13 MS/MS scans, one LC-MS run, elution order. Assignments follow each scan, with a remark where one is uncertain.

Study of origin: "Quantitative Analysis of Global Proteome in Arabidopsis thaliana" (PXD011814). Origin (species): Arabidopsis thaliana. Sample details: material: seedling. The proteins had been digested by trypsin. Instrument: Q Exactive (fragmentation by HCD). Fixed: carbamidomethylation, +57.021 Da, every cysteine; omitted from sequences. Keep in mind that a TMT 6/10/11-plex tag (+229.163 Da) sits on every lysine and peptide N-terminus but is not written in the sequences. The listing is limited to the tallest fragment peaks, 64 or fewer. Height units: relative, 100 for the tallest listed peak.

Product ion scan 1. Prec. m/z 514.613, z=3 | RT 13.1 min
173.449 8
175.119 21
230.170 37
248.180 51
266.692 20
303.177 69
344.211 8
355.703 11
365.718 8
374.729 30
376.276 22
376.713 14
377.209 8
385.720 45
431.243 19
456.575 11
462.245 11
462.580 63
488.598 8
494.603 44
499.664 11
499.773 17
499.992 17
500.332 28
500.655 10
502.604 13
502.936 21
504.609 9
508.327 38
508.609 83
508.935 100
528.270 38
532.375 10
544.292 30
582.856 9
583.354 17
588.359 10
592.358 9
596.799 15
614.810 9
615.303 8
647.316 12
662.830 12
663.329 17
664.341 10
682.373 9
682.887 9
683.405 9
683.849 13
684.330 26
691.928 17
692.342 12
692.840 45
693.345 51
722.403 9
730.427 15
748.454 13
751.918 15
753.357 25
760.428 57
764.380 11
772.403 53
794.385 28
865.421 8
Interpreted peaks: -
Putative peptide: unassigned

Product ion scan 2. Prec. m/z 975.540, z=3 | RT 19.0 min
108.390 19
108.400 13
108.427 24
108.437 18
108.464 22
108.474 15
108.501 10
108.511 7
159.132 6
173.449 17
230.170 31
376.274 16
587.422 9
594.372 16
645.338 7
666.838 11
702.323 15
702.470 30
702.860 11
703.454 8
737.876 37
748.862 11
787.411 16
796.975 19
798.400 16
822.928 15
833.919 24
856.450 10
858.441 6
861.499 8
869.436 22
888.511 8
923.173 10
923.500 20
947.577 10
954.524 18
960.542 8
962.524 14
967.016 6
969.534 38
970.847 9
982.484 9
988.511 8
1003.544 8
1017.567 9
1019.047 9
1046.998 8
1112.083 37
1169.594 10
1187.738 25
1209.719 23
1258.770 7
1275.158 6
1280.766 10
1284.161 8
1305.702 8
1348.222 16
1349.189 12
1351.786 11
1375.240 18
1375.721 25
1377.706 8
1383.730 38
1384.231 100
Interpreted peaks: 376.27 = y1 +K | 1209.72 = y6 | 1280.77 = y7 +A | 1351.79 = y8 +A | 796.98 = y11^2 +AAV | 861.50 = y12^2 +E | 954.52 = y14^2 +GE | 1019.05 = y15^2 +E | 1112.08 = y17^2 +GE | 1169.59 = y18^2 +D | 587.42 = b1 +K | 888.51 = b4 +DGE | 1017.57 = b5 +E | 666.84 = b8^2 +GEE | 737.88 = b10^2 +AA | 787.41 = b11^2 +V | 822.93 = b12^2 +A | 858.44 = b13^2 +A | 982.48 = b15^2 +PE[Cation:Na] | 1047.00 = b16^2 +E | 1275.16 = b18^2 +VK | 969.53 = p-H2O^3 | 230.17 = cleaved tag
Putative peptide: KDGEEGEEAAVAAPEEVKK, carrying a sodium ion in place of a proton (+21.982 Da) at an undetermined site
ID confidence: fairly high

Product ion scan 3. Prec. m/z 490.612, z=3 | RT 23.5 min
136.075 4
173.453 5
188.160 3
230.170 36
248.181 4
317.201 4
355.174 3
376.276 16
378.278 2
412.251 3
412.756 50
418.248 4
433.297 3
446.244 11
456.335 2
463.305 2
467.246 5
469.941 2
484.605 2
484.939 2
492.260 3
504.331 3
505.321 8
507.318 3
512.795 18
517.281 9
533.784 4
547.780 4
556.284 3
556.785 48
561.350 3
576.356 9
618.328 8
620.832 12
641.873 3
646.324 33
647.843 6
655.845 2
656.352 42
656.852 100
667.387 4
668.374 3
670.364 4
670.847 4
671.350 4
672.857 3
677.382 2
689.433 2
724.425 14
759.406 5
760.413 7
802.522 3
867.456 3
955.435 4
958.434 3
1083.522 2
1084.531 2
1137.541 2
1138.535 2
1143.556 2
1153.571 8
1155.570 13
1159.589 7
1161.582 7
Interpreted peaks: -
Putative peptide: no confident match

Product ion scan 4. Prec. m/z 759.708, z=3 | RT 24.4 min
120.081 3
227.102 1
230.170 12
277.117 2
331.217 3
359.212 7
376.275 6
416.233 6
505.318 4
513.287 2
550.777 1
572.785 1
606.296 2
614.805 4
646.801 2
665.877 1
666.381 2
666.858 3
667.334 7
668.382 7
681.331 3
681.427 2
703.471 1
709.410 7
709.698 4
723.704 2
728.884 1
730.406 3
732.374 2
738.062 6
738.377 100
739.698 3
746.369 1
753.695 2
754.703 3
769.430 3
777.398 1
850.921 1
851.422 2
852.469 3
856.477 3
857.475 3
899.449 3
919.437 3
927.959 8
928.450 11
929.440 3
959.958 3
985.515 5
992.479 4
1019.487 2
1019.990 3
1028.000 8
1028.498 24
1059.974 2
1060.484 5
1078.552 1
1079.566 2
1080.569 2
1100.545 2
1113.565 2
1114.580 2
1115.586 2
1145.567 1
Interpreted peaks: -
Putative peptide: no reliable match

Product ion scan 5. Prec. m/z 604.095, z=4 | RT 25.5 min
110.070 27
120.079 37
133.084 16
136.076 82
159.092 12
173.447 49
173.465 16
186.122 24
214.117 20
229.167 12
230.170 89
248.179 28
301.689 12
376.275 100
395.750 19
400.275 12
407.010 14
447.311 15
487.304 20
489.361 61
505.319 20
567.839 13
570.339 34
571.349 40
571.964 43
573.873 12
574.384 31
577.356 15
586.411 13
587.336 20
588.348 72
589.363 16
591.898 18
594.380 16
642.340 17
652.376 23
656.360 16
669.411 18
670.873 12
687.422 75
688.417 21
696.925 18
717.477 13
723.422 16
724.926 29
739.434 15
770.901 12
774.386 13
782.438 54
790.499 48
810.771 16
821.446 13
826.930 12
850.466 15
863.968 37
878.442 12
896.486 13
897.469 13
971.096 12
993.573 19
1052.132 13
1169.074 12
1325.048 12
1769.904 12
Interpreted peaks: 376.28 = y1 +K | 489.36 = y2 +L | 790.50 = y5 +PGF | 395.75 = y5^2 | 574.38 = y6^2 +K | 724.93 = y9^2 +GED | 782.44 = y10^2 +N[Deamidated] | 863.97 = y11^2 +Y | 400.28 = b2 +AV | 487.30 = b3 +S | 588.35 = b4 +T | 687.42 = b5 +V | 570.34 = b4-H2O | 669.41 = b5-H2O | 120.08 = imm. F | 136.08 = imm. Y | 230.17 = cleaved tag
Putative peptide: AVSTVYN[Deamidated]GEDKPGFLK
ID confidence: fairly high

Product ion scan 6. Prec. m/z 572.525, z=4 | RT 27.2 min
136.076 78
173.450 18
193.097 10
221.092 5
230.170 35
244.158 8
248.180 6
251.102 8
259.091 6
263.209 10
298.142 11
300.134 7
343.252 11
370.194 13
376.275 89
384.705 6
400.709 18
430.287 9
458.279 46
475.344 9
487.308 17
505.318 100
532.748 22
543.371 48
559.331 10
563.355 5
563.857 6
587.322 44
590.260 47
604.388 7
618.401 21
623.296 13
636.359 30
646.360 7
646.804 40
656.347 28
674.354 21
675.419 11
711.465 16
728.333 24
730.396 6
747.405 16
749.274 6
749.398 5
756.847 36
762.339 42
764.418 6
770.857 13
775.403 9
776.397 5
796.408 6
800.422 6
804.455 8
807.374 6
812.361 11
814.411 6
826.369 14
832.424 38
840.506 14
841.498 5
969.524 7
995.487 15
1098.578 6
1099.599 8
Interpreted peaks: 376.28 = y1 +K | 505.32 = y2 +E | 636.36 = y3 +M | 764.42 = y4 +Q | 590.26 = y7^2 +D[Cation:Na]YD | 646.80 = y8^2 +I | 728.33 = y9^2 +Y | 756.85 = y10^2 +G | 807.37 = y11^2 +T | 343.25 = b1 +L | 458.28 = b2 +D | 587.32 = b3 +E | 674.35 = b4 +S | 775.40 = b5 +T | 832.42 = b6 +G | 995.49 = b7 +Y | 487.31 = y2-H2O | 244.16 = y2-H2O^2 | 656.35 = b4-H2O | 814.41 = b6-H2O | 430.29 = a2 | 559.33 = a3 | 646.36 = a4 | 747.41 = a5 | 193.10 = GY-CO internal | 221.09 = GY internal | 251.10 = ID[Cation:Na] internal | 136.08 = imm. Y | 230.17 = cleaved tag
Putative peptide: LDESTGYIDYDQMEK with a sodium ion in place of a proton (+21.982 Da); the site is not settled
ID confidence: fairly high

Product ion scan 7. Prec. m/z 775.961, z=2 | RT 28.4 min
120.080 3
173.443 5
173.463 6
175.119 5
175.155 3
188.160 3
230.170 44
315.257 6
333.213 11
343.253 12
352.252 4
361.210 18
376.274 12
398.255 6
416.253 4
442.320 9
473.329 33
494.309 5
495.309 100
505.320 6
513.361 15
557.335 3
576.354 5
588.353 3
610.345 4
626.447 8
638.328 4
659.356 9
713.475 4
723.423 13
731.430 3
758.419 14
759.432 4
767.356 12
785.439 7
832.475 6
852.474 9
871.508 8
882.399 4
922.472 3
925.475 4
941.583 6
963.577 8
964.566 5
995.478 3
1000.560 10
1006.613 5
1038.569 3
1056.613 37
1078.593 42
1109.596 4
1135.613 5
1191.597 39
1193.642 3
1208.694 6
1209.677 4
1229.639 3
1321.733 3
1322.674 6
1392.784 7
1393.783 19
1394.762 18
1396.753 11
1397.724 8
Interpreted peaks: 376.27 = y1 +K | 473.33 = y2 +P | 610.35 = y3 +D[Cation:Na] | 925.48 = y6 +SLD | 1038.57 = y7 +I | 1109.60 = y8 +A | 343.25 = b1 +I | 442.32 = b2 +V | 513.36 = b3 +A | 626.45 = b4 +I | 713.48 = b5 +S | 941.58 = b7 +LD | 1078.59 = b8 +D[Cation:Na] | 315.26 = a1 | 230.17 = cleaved tag
Putative peptide: IVAISLDDPK with a sodium ion in place of a proton (+21.982 Da); the site is not settled
ID confidence: fairly high

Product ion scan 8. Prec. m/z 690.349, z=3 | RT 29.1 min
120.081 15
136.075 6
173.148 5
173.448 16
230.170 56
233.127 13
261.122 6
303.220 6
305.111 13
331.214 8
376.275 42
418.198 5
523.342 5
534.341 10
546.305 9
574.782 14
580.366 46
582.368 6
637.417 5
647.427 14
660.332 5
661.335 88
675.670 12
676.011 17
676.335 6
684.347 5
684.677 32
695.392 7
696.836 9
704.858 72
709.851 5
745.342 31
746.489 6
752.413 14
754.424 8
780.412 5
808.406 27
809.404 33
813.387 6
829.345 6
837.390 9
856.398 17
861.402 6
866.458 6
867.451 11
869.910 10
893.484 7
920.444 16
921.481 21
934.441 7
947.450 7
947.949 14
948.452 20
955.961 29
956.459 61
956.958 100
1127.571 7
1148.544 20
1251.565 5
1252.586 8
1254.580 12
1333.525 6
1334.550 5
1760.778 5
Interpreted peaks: -
Putative peptide: unassigned

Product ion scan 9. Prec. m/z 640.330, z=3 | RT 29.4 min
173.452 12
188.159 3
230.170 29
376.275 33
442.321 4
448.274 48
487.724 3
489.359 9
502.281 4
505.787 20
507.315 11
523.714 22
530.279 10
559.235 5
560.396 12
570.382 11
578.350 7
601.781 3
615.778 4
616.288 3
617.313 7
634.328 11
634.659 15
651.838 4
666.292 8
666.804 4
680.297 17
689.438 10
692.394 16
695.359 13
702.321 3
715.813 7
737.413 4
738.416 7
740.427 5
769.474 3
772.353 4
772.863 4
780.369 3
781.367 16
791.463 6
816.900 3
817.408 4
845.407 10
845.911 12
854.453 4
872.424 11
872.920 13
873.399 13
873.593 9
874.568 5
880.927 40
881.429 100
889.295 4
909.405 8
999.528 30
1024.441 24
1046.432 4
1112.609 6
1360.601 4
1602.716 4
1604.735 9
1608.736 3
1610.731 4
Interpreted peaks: 376.28 = y1 +K | 489.36 = y2 +L | 560.40 = y3 +A | 689.44 = y4 +E | 505.79 = y7^2 +D[Cation:Na]AI | 651.84 = y9^2 +YE | 695.36 = y10^2 +S | 816.90 = y12^2 +NE | 530.28 = b3 +GNE | 617.31 = b4 +S | 780.37 = b5 +Y | 909.41 = b6 +E | 1046.43 = b7 +D[Cation:Na] | 502.28 = a3 | 634.33 = p-H2O^3 | 634.66 = p-NH3^3 | 230.17 = cleaved tag | 817.41 = y12^2 M+1
Putative peptide: GNESYEDAIEALK + a sodium ion in place of a proton (+21.982 Da) (site open)
ID confidence: fairly high

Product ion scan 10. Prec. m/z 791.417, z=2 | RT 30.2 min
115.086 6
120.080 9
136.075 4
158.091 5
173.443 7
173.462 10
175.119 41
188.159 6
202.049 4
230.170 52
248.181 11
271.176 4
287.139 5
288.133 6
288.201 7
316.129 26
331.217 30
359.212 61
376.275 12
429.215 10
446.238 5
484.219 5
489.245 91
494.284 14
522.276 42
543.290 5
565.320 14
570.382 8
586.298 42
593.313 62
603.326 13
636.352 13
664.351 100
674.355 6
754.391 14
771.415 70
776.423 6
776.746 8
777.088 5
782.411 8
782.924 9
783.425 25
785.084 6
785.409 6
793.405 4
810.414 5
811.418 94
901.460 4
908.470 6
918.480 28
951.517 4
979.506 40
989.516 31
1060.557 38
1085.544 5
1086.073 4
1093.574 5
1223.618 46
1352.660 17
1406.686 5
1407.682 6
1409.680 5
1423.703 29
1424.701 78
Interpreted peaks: 175.12 = y1 +R | 288.20 = y2 +L | 603.33 = y4 +PW[Dioxidation] | 674.36 = y5 +A | 771.42 = y6 +P | 918.48 = y7 +F | 989.52 = y8 +A | 1060.56 = y9 +A | 1223.62 = y10 +Y | 359.21 = b1 +E | 522.28 = b2 +Y | 593.31 = b3 +A | 664.35 = b4 +A | 811.42 = b5 +F | 908.47 = b6 +P | 979.51 = b7 +A | 158.09 = y1-NH3 | 271.18 = y2-NH3 | 489.25 = y3-NH3 | 586.30 = y4-NH3 | 754.39 = y6-NH3 | 901.46 = y7-NH3 | 793.41 = b5-H2O | 331.22 = a1 | 494.28 = a2 | 565.32 = a3 | 636.35 = a4 | 783.43 = a5 | 951.52 = a7 | 782.41 = p-H2O^2 | 288.13 = PW[Dioxidation]-CO internal | 316.13 = PW[Dioxidation] internal | 429.22 = PW[Dioxidation]L internal | 484.22 = PAPW[Dioxidation] internal | 120.08 = imm. F | 136.08 = imm. Y | 230.17 = cleaved tag
Putative peptide: EYAAFPAPW[Dioxidation]LR
ID confidence: fairly high

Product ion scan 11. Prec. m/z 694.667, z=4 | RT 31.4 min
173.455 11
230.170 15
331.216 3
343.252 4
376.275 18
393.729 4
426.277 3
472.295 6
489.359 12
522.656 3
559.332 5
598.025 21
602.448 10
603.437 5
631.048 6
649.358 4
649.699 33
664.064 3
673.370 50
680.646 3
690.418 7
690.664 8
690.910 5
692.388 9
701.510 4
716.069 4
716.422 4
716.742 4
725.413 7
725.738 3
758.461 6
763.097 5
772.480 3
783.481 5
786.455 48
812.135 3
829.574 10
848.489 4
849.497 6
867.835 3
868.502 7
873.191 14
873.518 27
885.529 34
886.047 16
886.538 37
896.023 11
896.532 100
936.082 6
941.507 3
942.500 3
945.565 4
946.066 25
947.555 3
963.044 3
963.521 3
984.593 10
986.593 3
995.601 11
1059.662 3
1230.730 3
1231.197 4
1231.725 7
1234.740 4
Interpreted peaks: -
Putative peptide: no confident match

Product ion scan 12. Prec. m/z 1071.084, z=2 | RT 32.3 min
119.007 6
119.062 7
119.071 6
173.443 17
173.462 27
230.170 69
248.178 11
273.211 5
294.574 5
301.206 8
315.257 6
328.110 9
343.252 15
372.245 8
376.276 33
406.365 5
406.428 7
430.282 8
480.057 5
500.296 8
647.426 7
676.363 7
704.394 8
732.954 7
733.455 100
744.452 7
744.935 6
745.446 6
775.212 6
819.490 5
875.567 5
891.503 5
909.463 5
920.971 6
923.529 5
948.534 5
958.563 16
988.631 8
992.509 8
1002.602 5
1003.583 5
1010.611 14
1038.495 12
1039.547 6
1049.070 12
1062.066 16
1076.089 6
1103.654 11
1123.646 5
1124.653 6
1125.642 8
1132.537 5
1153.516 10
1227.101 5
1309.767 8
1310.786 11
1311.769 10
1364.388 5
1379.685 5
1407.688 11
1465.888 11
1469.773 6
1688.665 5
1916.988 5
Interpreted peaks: 376.28 = y1 +K | 875.57 = y5 | 988.63 = y6 +L | 1103.65 = y7 +D | 1469.77 = y10 +TQD[Cation:Na] | 920.97 = y14^2 | 301.21 = b1 +A | 372.25 = b2 +A | 500.30 = b3 +Q | 1038.50 = b8 | 1153.52 = b9 +D | 1379.69 = b11 +LL | 744.45 = y4-H2O | 745.45 = y4-NH3 | 676.36 = y9-NH3^2 | 273.21 = a1 | 1062.07 = p-H2O^2 | 230.17 = cleaved tag
Putative peptide: AAQATTQDDLLTWVK + a sodium ion in place of a proton (+21.982 Da) (site open)
ID confidence: fairly high

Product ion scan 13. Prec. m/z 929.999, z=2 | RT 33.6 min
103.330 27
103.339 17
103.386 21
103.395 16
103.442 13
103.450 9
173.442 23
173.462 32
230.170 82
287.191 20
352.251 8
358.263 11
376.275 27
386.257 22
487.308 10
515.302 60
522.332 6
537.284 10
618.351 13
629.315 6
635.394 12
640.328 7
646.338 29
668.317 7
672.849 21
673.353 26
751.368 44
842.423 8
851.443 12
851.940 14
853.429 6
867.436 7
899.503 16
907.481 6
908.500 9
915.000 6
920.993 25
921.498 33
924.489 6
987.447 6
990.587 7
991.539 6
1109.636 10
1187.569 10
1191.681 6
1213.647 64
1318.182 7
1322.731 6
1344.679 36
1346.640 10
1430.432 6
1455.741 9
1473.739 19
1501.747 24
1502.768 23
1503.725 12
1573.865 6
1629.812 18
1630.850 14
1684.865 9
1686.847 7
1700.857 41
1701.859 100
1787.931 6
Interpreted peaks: 376.28 = y1 +K | 1191.68 = y9 | 1322.73 = y10 +M | 1473.74 = y11 +E[Cation:Na] | 287.19 = b1 +G | 386.26 = b2 +V | 537.28 = b3 +E[Cation:Na] | 668.32 = b4 +M | 907.48 = y6-NH3 | 1455.74 = y11-H2O | 358.26 = a2 | 640.33 = a4 | 920.99 = p-H2O^2 | 921.50 = p-NH3^2 | 230.17 = cleaved tag
Putative peptide: GVEMPGLFWGASK, carrying a sodium ion in place of a proton (+21.982 Da) at an undetermined site
ID confidence: very low